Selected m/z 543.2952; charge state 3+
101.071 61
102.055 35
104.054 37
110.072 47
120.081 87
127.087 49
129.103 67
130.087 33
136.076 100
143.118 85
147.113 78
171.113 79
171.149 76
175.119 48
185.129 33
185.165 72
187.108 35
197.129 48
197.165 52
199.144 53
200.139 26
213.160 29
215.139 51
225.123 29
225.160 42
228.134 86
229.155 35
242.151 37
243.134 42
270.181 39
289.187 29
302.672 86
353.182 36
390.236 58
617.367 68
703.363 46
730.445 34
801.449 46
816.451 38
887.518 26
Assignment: EIQNQADVINITAAK
Chance of being right: 90%
Molecular formula: C69H118N20O25 | Mass error: +3.7 ppm | Neutral mass: 1626.864 Da
Peak labels:
- 101.071: imm. Q
- 102.055: a1
- 129.103: y1-H2O
- 130.087: y1-NH3
- 147.113: y1
- 187.108: y4-NH3^2
- 200.139: y2-H2O
- 215.139: a2
- 225.123: b2-H2O
- 243.134: b2
- 289.187: y3
- 353.182: b3-H2O
- 390.236: y4
- 617.367: y6
- 730.445: y7

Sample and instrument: Faecal microbial cells extracted in phosphate/Tween buffer, SDS lysis with bead beating, acetone/methanol precipitation, LysC/trypsin digestion, C18 StageTips; EASY-nLC 1200 with 20 cm C18 column, 113 min gradient, Q Exactive HF top-12 DDA with HCD. Experimental condition: organism: mouse gut metagenome; material: faeces. Proteins were cut into peptides with trypsin. Tandem mass spectra were obtained on Q Exactive HF by means of HCD fragmentation.